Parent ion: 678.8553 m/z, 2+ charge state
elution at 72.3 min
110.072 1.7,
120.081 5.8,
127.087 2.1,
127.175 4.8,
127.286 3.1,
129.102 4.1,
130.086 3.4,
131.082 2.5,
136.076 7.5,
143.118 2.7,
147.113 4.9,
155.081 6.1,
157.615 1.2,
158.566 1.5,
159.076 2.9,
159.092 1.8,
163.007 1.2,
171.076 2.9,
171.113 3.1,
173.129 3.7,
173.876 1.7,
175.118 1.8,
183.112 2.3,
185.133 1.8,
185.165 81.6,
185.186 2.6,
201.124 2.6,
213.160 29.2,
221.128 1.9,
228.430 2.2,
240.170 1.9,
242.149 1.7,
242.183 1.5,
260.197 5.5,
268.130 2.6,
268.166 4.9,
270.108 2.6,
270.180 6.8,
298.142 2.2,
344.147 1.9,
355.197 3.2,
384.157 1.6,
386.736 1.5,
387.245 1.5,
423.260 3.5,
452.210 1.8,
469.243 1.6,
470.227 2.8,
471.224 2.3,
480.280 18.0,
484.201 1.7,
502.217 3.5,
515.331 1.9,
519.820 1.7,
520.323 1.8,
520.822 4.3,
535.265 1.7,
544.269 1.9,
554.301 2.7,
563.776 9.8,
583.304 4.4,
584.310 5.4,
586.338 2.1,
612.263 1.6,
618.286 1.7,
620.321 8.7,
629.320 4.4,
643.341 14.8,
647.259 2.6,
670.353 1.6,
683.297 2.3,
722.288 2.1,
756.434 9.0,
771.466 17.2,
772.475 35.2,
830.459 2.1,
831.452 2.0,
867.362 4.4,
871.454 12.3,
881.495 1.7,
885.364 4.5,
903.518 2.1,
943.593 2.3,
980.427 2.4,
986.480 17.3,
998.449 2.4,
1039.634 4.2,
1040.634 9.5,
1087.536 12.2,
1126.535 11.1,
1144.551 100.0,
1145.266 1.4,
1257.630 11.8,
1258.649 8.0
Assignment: VLGTDDLYGYLK
Confidence: secure
Close rivals: nothing close
Mods: none; Explained intensity: 64%; Species: Rattus norvegicus
Fragment matches: {"y1-H2O": 129.102, "y1-NH3": 130.086, "int GT-CO": 131.082, "imm(Y)": 136.076, "int LG-CO": 143.118, "y1": 147.113, "int GT": 159.076, "int LG": 171.113, "a2": 185.165, "b2": 213.160, "a3": 242.183, "y2": 260.197, "b3": 270.180, "int DDL": 344.147, "int YGY": 384.157, "y3": 423.260, "y4": 480.280, "y9-H2O^2": 535.265, "y9^2": 544.269, "y10-H2O^2": 563.776, "y11-H2O^2": 620.321, "y11^2": 629.320, "y5": 643.341, "y6": 756.434, "y7": 871.454, "y8": 986.480, "y9": 1087.536, "y10-H2O": 1126.535, "y10": 1144.551, "y11": 1257.630}

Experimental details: The sample was obtained from Rattus norvegicus. The study profiles the proteins in two decellularized rat-derived scaffolds to judge their capacity to induce vascular regeneration as vascular grafts. It compares a decellularized polycaprolactone fiber skeleton reinforced biotube with decellularized thoracic artery using label-free proteomics. Sample details: material: decellularized polycaprolactone fiber reinforced biotube. Digestion protease: trypsin. MS instrument: Orbitrap Fusion | fragmentation: HCD.